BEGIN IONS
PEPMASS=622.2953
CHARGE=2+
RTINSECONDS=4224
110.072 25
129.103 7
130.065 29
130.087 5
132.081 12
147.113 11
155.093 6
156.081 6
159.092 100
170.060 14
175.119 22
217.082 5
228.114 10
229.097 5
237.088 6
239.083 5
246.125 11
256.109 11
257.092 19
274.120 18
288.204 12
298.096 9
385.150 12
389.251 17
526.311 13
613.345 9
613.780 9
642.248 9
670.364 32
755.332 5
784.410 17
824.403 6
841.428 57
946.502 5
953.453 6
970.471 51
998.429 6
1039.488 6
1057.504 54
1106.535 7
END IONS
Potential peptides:
- WSEGNGSHTIR | 0.99
Modified residues: none; Monoisotopic mass: 1242.5741 Da; Mass error: +1.5 ppm; Share of listed intensity explained: 74%; Bonds covered: 10 of 10; Source protein: Staphylococcal nuclease domain-containing protein 1 (SND1, Q7KZF4); Organism: Homo sapiens; Neutral mass: 1242.576 Da
Explained peaks: y1+ 175.119; y2+ 288.204; y3+ 389.251; y4+ 526.311; y5+ 613.345; y6+ 670.364; y7+ 784.410; y8+ 841.428; y9+ 970.471; y10+ 1057.504; b2+ 274.120; y8-NH3+ 824.403; y9-NH3+ 953.453; y10-H2O+ 1039.488; b2-H2O+ 256.109; b3-H2O+ 385.150; a2+ 246.125; p-NH3++ 613.780; internal SE 217.082; immonium H 110.072; immonium W 159.092

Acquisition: Species sampled: Homo sapiens. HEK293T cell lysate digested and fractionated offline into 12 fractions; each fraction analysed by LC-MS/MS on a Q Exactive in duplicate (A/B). Recorded for this sample: strain: HEK293T; material: cells; method: Q Exactive, data-dependent MS/MS. Fragmentation by HCD.